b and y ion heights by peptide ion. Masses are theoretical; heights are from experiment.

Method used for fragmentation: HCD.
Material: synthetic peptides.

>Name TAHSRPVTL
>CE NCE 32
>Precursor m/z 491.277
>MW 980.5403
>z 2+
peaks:
Mz 405.235 Int 100 y7 2+,
Mz 672.404 Int 66 y6,
Mz 809.463 Int 33 y7,
Mz 310.151 Int 11 b3,
Mz 440.754 Int 11 y8 2+,
Mz 233.150 Int 10 y2,
Mz 375.206 Int 10 b7 2+,
Mz 425.730 Int 8 b8 2+,
Mz 173.092 Int 7 b2,
Mz 585.372 Int 7 y5,
Mz 749.405 Int 7 b7,
Mz 132.102 Int 5 y1,
Mz 553.284 Int 5 b5,
Mz 325.672 Int 4 b6 2+,
Mz 429.271 Int 3 y4,
Mz 880.500 Int 2 y8,
Mz 277.146 Int 2 b5 2+,
Mz 850.453 Int 2 b8,
Mz 397.183 Int 1 b4

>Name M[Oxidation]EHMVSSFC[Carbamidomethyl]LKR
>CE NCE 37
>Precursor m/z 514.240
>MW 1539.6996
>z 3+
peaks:
Mz 576.329 Int 100 y4,
Mz 175.119 Int 80 y1,
Mz 416.298 Int 53 y3,
Mz 897.461 Int 40 y7,
Mz 414.144 Int 35 b3,
Mz 723.397 Int 29 y5,
Mz 545.185 Int 25 b4,
Mz 303.214 Int 23 y2,
Mz 810.429 Int 23 y6,
Mz 996.530 Int 19 y8,
Mz 288.668 Int 14 y4 2+,
Mz 644.253 Int 14 b5,
Mz 449.234 Int 13 y7 2+,
Mz 362.202 Int 12 y5 2+,
Mz 564.289 Int 9 y9 2+,
Mz 1127.570 Int 8 y9,
Mz 405.718 Int 8 y6 2+,
Mz 818.317 Int 8 b7,
Mz 731.285 Int 6 b6,
Mz 632.818 Int 5 y10 2+,
Mz 277.085 Int 5 b2,
Mz 498.768 Int 4 y8 2+,
Mz 697.339 Int 3 y11 2+,
Mz 322.630 Int 3 b5 2+

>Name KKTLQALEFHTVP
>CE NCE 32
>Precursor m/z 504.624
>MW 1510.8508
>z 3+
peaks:
Mz 116.071 Int 100 y1,
Mz 649.367 Int 18 b11 2+,
Mz 598.843 Int 17 b10 2+,
Mz 670.425 Int 11 b6,
Mz 129.102 Int 10 b2 2+,
Mz 215.139 Int 9 y2,
Mz 257.197 Int 6 b2,
Mz 530.313 Int 5 b9 2+,
Mz 335.716 Int 4 b6 2+,
Mz 1059.620 Int 4 b9,
Mz 698.901 Int 4 b12 2+,
Mz 471.329 Int 4 b4,
Mz 912.551 Int 3 b8,
Mz 456.779 Int 3 b8 2+,
Mz 392.258 Int 3 b7 2+,
Mz 453.246 Int 3 y4,
Mz 600.314 Int 3 y5,
Mz 300.197 Int 2 b5 2+,
Mz 729.357 Int 2 y6,
Mz 783.509 Int 2 b7,
Mz 358.245 Int 2 b3,
Mz 1041.536 Int 1 y9,
Mz 236.168 Int 1 b4 2+,
Mz 842.441 Int 1 y7

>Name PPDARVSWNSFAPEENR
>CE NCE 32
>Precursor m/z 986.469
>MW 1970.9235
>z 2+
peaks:
Mz 831.903 Int 100 y14 2+,
Mz 889.416 Int 21 y15 2+,
Mz 289.162 Int 19 y2,
Mz 175.119 Int 12 y1,
Mz 644.300 Int 9 y5,
Mz 418.204 Int 8 y3,
Mz 1336.592 Int 7 y11,
Mz 1328.638 Int 7 b12,
Mz 715.337 Int 7 y6,
Mz 1435.660 Int 5 y12,
Mz 937.943 Int 5 y16 2+,
Mz 949.437 Int 5 y8,
Mz 537.278 Int 4 b5,
Mz 1249.560 Int 4 y10,
Mz 1683.776 Int 3 b15,
Mz 1554.734 Int 3 b14,
Mz 1063.480 Int 3 y9,
Mz 862.405 Int 3 y7,
Mz 796.384 Int 2 y13 2+,
Mz 310.140 Int 2 b3,
Mz 1797.819 Int 2 b16,
Mz 842.392 Int 2 b15 2+,
Mz 1257.601 Int 2 b11,
Mz 1110.533 Int 1 b10,
Mz 636.346 Int 1 b6,
Mz 547.247 Int 1 y4,
Mz 195.113 Int 1 b2

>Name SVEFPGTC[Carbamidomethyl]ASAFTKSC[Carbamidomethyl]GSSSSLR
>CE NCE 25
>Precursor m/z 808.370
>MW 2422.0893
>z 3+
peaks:
Mz 980.946 Int 100 y19 2+,
Mz 316.150 Int 32 b3,
Mz 1119.002 Int 24 y21 2+,
Mz 187.108 Int 21 b2,
Mz 1054.480 Int 16 y20 2+,
Mz 463.219 Int 9 b4,
Mz 932.420 Int 6 y18 2+,
Mz 853.383 Int 6 y8,
Mz 853.385 Int 6 y16 2+,
Mz 903.909 Int 2 y17 2+,
Mz 773.370 Int 2 y15 2+,
Mz 940.415 Int 2 y9,
Mz 737.851 Int 1 y14 2+,
Mz 175.119 Int 1 y1,
Mz 693.353 Int 1 y7,
Mz 1169.558 Int 1 y11,
Mz 785.864 Int 1 b15 2+

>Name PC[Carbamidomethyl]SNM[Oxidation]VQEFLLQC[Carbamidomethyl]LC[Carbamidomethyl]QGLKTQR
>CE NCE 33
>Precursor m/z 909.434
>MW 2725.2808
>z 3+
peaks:
Mz 990.515 Int 100 y8,
Mz 1391.688 Int 99 y11,
Mz 1263.630 Int 93 y10,
Mz 702.426 Int 75 y6,
Mz 258.091 Int 74 b2,
Mz 1103.599 Int 72 y9,
Mz 175.119 Int 57 y1,
Mz 1011.517 Int 54 y16 2+,
Mz 532.320 Int 45 y4,
Mz 830.484 Int 44 y7,
Mz 1504.772 Int 43 y12,
Mz 1109.439 Int 43 b9,
Mz 606.201 Int 40 b5,
Mz 962.371 Int 35 b8

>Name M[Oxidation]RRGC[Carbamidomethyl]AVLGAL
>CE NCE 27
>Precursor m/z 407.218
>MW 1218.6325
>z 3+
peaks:
Mz 544.776 Int 100 b10 2+,
Mz 509.258 Int 83 b9 2+,
Mz 132.102 Int 40 y1,
Mz 424.205 Int 9 b7 2+,
Mz 480.747 Int 7 b8 2+,
Mz 203.139 Int 6 y2,
Mz 374.671 Int 2 b6 2+,
Mz 260.160 Int 1 y3

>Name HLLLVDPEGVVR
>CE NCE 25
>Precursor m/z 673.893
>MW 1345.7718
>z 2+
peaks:
Mz 1096.636 Int 100 y10,
Mz 251.150 Int 93 b2,
Mz 656.373 Int 76 y6,
Mz 691.414 Int 39 b6,
Mz 983.552 Int 38 y9,
Mz 870.468 Int 32 y8,
Mz 771.400 Int 30 y7,
Mz 364.234 Int 25 b3,
Mz 477.318 Int 24 b4,
Mz 576.387 Int 17 b5,
Mz 1209.720 Int 12 y11,
Mz 175.119 Int 4 y1,
Mz 430.277 Int 4 y4,
Mz 1073.599 Int 2 b10,
Mz 605.364 Int 2 y11 2+,
Mz 1172.667 Int 2 b11,
Mz 917.509 Int 2 b8

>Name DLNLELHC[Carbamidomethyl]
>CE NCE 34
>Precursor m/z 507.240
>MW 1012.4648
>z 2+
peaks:
Mz 316.107 Int 100 y2,
Mz 229.118 Int 44 b2,
Mz 429.191 Int 30 y3,
Mz 785.361 Int 25 y6,
Mz 343.161 Int 20 b3,
Mz 558.234 Int 17 y4,
Mz 179.048 Int 15 y1,
Mz 671.318 Int 15 y5,
Mz 336.163 Int 1 y5 2+,
Mz 456.245 Int 1 b4,
Mz 585.288 Int 1 b5,
Mz 449.726 Int 1 y7 2+,
Mz 279.621 Int 1 y4 2+,
Mz 898.445 Int 1 y7

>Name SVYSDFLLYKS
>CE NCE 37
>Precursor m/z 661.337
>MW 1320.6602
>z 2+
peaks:
Mz 234.145 Int 100 y2,
Mz 187.108 Int 94 b2,
Mz 397.208 Int 62 y3,
Mz 510.292 Int 39 y4,
Mz 972.504 Int 33 y8,
Mz 1135.567 Int 26 y9,
Mz 770.445 Int 19 y6,
Mz 885.472 Int 18 y7,
Mz 623.376 Int 18 y5,
Mz 106.050 Int 3 y1,
Mz 699.298 Int 2 b6,
Mz 552.230 Int 2 b5

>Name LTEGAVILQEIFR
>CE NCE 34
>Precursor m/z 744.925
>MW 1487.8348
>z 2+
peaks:
Mz 918.541 Int 100 y7,
Mz 805.457 Int 79 y6,
Mz 215.139 Int 65 b2,
Mz 175.119 Int 43 y1,
Mz 692.373 Int 36 y5,
Mz 1017.609 Int 30 y8,
Mz 322.187 Int 30 y2,
Mz 435.271 Int 21 y3,
Mz 564.314 Int 18 y4,
Mz 472.240 Int 15 b5,
Mz 571.309 Int 8 b6,
Mz 401.203 Int 7 b4,
Mz 344.182 Int 4 b3,
Mz 684.393 Int 2 b7,
Mz 403.232 Int 1 y6 2+,
Mz 459.774 Int 1 y7 2+,
Mz 797.477 Int 1 b8,
Mz 1088.646 Int 1 y9,
Mz 925.535 Int 1 b9

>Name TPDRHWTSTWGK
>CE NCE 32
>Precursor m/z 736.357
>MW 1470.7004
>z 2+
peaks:
Mz 204.134 Int 100 y2,
Mz 390.214 Int 81 y3,
Mz 578.293 Int 46 y5,
Mz 1082.501 Int 45 b9,
Mz 579.794 Int 41 y9 2+,
Mz 679.341 Int 40 y6,
Mz 147.113 Int 39 y1,
Mz 491.261 Int 31 y4,
Mz 607.295 Int 28 b5,
Mz 865.420 Int 28 y7,
Mz 663.305 Int 28 b11 2+,
Mz 981.454 Int 27 b8,
Mz 793.374 Int 24 b6,
Mz 447.714 Int 20 b7 2+,
Mz 894.422 Int 20 b7,
Mz 1325.602 Int 20 b11,
Mz 1268.581 Int 18 b10,
Mz 470.236 Int 15 b4,
Mz 637.307 Int 14 y10 2+,
Mz 541.754 Int 14 b9 2+,
Mz 634.794 Int 13 b10 2+

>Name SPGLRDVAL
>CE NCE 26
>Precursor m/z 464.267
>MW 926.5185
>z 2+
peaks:
Mz 420.751 Int 100 y8 2+,
Mz 743.441 Int 74 y7,
Mz 796.431 Int 69 b8,
Mz 725.394 Int 48 b7,
Mz 132.102 Int 45 y1,
Mz 398.719 Int 44 b8 2+,
Mz 203.139 Int 32 y2,
Mz 363.201 Int 27 b7 2+,
Mz 185.092 Int 19 b2,
Mz 355.198 Int 17 b4,
Mz 573.336 Int 12 y5,
Mz 626.326 Int 10 b6,
Mz 686.420 Int 8 y6,
Mz 313.666 Int 8 b6 2+,
Mz 840.494 Int 6 y8,
Mz 242.114 Int 6 b3,
Mz 511.299 Int 3 b5,
Mz 372.224 Int 1 y7 2+,
Mz 302.207 Int 1 y3,
Mz 417.234 Int 1 y4